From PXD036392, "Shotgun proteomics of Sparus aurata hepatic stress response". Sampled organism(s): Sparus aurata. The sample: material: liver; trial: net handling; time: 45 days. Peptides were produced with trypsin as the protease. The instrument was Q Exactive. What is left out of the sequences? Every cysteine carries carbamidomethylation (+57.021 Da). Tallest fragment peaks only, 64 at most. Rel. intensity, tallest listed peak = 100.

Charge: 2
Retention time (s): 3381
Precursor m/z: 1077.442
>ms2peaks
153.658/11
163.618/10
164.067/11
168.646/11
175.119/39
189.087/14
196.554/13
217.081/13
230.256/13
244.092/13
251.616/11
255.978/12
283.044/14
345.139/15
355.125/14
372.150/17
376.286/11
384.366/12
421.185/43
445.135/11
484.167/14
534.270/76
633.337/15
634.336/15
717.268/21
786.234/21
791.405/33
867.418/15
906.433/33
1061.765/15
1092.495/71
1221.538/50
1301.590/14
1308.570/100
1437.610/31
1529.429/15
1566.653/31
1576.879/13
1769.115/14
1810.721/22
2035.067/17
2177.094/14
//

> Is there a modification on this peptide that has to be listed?
No, none.

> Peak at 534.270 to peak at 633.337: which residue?
The gap amounts to 99.067; the matching residue is valine (V) at residue mass 99.068.

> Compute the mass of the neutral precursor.
Computed: 2152.869 Da. Method: (m/z − 1.00728) × 2.

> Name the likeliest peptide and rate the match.
SEQDQEESEGEDSAVIMDR
P(correct): 99%

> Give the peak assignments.
y1 = 175.119; a2 = 189.087; b2 = 217.081; internal-QD = 244.092; b3 = 345.139; internal-QDQ = 372.150; y3 = 421.185; y4 = 534.270; y5 = 633.337; b6 = 717.268; y7 = 791.405; y8 = 906.433; y10 = 1092.495; y11 = 1221.538; y12 = 1308.570; y13 = 1437.610; y14 = 1566.653